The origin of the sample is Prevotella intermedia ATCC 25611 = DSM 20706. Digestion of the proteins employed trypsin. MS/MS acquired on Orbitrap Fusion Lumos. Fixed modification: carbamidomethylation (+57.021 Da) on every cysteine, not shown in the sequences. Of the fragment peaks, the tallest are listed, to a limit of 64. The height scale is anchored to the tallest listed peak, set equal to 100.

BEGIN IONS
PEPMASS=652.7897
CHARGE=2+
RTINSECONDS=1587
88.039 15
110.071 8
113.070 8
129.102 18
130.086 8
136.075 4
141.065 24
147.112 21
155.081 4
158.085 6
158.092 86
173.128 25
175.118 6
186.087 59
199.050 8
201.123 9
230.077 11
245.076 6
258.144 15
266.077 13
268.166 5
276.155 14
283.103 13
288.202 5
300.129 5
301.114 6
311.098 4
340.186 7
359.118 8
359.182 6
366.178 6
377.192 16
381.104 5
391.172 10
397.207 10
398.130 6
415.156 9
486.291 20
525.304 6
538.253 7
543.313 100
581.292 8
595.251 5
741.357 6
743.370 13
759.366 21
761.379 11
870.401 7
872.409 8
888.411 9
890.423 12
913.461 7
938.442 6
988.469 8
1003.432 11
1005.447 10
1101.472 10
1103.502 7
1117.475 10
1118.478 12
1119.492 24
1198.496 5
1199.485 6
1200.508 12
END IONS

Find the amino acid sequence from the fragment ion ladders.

Precursor m/z 652.7897 at 2+ works out to 1303.565 Da neutral mass.

The y series goes from the C-terminus, and its starting value is water plus a proton (19.018):
y1 147.112: +128.094 = K
y2 276.155: +129.043 = E
y4 486.291: +210.136 = a gap that could be L/I + P
y5 543.313: +57.022 = G
y 761.379: +218.066 = a gap that could be A + M(+15.99), or M + S
y 890.423: +129.044 = E
y 1005.447: +115.024 = D
y 1119.492: +114.045 = N
Difference between MH+ and the last y ion: 185.08 = a gap that could be A + N, or G + Q

Here is the b series, read from the N-terminus and starting from a proton (1.007):
b2 186.087: +185.080 = a gap that could be A + N, or G + Q
b3 300.129: +114.042 = N
b4 415.156: +115.027 = D

Result: [185.080]NDE[218.066]G[210.136]EK, incomplete where a mass is shown.

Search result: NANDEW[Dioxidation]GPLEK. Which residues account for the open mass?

185.080 Da is NA, whose residues add up to 185.080.
218.066 Da is W[Dioxidation], whose residues add up to 218.069.
210.136 Da is PL, whose residues add up to 210.137.
The peptide's calculated mass is 1303.568 Da.

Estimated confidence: 90%
Interpreted peaks:
m/z 88.039: D immonium
m/z 129.102: y1-H2O
m/z 130.086: y1-NH3
m/z 147.112: y1
m/z 155.081: int(GP)
m/z 158.092: a2
m/z 186.087: b2
m/z 230.077: int(ND)
m/z 245.076: int(DE)
m/z 258.144: y2-H2O
m/z 268.166: int(GPL)
m/z 276.155: y2
m/z 283.103: b3-NH3
m/z 300.129: b3
m/z 301.114: int(AND)
m/z 340.186: int(PLE)
m/z 359.118: int(NDE)
m/z 397.207: int(GPLE)
m/z 398.130: b4-NH3
m/z 415.156: b4
m/z 486.291: y4
m/z 525.304: y5-H2O
m/z 543.313: y5
m/z 743.370: y6-H2O
m/z 761.379: y6
m/z 872.409: y7-H2O
m/z 890.423: y7
m/z 1005.447: y8
m/z 1101.472: y9-H2O
m/z 1119.492: y9